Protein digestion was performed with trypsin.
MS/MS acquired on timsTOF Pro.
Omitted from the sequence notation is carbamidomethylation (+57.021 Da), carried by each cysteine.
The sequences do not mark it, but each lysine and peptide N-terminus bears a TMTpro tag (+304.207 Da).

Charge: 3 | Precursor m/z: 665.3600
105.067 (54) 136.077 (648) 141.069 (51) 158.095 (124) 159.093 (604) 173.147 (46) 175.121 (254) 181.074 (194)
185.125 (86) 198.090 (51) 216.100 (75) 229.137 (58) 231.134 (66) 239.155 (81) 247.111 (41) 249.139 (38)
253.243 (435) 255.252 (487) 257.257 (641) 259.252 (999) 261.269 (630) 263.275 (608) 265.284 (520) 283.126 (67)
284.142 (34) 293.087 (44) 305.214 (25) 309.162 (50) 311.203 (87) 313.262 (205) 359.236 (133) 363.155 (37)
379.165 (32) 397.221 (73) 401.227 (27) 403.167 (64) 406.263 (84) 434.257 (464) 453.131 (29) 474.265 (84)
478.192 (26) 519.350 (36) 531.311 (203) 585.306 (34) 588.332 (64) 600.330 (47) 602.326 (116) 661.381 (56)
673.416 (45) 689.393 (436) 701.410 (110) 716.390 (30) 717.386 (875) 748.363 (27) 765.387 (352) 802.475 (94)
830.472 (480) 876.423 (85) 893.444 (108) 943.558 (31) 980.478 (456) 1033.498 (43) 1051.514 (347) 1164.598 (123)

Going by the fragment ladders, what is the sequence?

Given a precursor m/z of 665.3600 and a charge of 3+, the neutral mass equals 1993.058 Da.

y ions in order from the C-terminus, measured from water plus a proton (19.018):
y1 175.121: +156.103 = R
y3 359.236: +184.115 = a gap that fits A + L/I (order open)
y4 474.265: +115.029 = D
y5 602.326: +128.061 = Q
y6 765.387: +163.061 = Y
y7 893.444: +128.057 = Q
y8 980.478: +87.034 = S
y9 1051.514: +71.036 = A
y10 1164.598: +113.084 = L/I
Interval from the last y ion to the full peptide (MH+): 829.47 = an unassigned stretch

We read the b series from the N-terminus, starting from a proton (1.007):
b1 434.257: +433.250 = E with the terminal +304.21
b2 531.311: +97.054 = P
b3 717.386: +186.075 = W
b4 830.472: +113.086 = L/I
b5 943.558: +113.086 = L/I

From these steps alone: EPWLLASQYQD[gap 184.115]R. L is written for L/I.

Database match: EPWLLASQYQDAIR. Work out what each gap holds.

184.115 = AI (calculated 184.121)
Calculated mass 1993.059 Da; observed 1993.058 Da.

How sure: 99%
Peak annotations: Imm-Y at 136.077, y1-17 at 158.095, Imm-W at 159.093, y1 at 175.121, tag ion at 305.214, y3 at 359.236, int. PWL at 397.221, a1 at 406.263, b1 at 434.257, y4 at 474.265, int. YQDA at 478.192, b2 at 531.311, y5-17 at 585.306, y5 at 602.326, a3 at 689.393, b3 at 717.386, y6-17 at 748.363, y6 at 765.387, a4 at 802.475, b4 at 830.472, y7-17 at 876.423, y7 at 893.444, b5 at 943.558, y8 at 980.478, y9-18 at 1033.498, y9 at 1051.514, y10 at 1164.598